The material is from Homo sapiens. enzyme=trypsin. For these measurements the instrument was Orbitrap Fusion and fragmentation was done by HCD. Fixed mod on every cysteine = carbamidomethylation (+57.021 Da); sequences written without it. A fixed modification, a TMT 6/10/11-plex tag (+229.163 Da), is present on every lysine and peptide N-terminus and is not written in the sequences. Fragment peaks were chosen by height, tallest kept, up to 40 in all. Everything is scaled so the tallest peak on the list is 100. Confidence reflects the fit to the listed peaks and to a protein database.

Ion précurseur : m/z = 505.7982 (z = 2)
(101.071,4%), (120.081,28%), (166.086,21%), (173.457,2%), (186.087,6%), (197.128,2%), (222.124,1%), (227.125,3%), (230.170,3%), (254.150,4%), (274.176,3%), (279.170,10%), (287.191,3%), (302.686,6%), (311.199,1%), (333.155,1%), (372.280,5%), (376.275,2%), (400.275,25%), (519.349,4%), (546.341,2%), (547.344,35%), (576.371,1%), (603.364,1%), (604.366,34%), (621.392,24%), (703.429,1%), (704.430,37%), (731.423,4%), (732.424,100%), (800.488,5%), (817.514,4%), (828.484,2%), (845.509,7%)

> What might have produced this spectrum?
GLFGQLF
Match confidence: 0.99

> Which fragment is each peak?
101.071 -> imm Q | 120.081 -> imm F | 166.086 -> y1 | 186.087 -> internal GQ | 230.170 -> cleaved tag | 279.170 -> y2 | 287.191 -> b1 | 333.155 -> internal FGQ | 372.280 -> a2 | 400.275 -> b2 | 519.349 -> a3 | 547.344 -> b3 | 576.371 -> a4 | 604.366 -> b4 | 704.430 -> a5 | 732.424 -> b5 | 817.514 -> a6 | 828.484 -> b6-NH3 | 845.509 -> b6